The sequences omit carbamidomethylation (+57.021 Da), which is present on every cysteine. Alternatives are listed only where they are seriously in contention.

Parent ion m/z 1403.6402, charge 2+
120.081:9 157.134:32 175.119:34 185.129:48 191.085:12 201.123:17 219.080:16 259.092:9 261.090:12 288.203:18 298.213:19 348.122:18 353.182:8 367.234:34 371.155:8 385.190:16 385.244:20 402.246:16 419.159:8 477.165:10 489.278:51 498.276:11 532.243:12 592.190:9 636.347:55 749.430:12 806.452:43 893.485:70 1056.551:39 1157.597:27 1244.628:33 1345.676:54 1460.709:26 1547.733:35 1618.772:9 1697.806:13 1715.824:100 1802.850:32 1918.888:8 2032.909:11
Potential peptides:
- AIISMEEDDSPASDTSTYSGLFSNLR | very high
Modifications: none
Chemical formula: C118H184N30O47S
Backbone bonds with an ion: 21 of 25
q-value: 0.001
Measured neutral mass: 2805.266 Da
Marked peaks: 1715.824 [y(16)]; 893.485 [y(8)]; 636.347 [y(5)]; 1345.676 [y(12)]; 489.278 [y(4)]; 185.129 [b(2)]; 806.452 [y(7)]; 1056.551 [y(9)]; 1547.733 [y(14)]; 175.119 [y(1)]; 367.234 [b(4)-H2O]; 1244.628 [y(11)]; 157.134 [a(2)]; 1802.850 [y(17)]; 1157.597 [y(10)]; 1460.709 [y(13)]; 385.244 [b(4)]; 298.213 [b(3)]; 288.203 [y(2)]; 348.122 [internal SME]; 201.123 [internal IS]; 219.080 [internal SM]; 402.246 [y(3)]; 1697.806 [y(16)-H2O]; 261.090 [internal ME]; 749.430 [y(6)]; 191.085 [internal SM-CO]; 498.276 [b(5)-H2O]; 2032.909 [y(19)]; 477.165 [internal SMEE]; 259.092 [internal EE]; 1618.772 [y(15)]; 120.081 [F immonium]; 371.155 [internal DSPA]

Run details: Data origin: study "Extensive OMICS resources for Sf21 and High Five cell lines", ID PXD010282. The study's record names Spodoptera frugiperda and Trichoplusia ni. Experimental condition: strain: Sf21; material: cells; extract: tryptic peptides, high pH reversed-phase prefractionated; method: MaxQuant Andromeda peak list, HCD FTMS. Digestion protease: trypsin. Note that fragments of known charge are reported as if singly charged.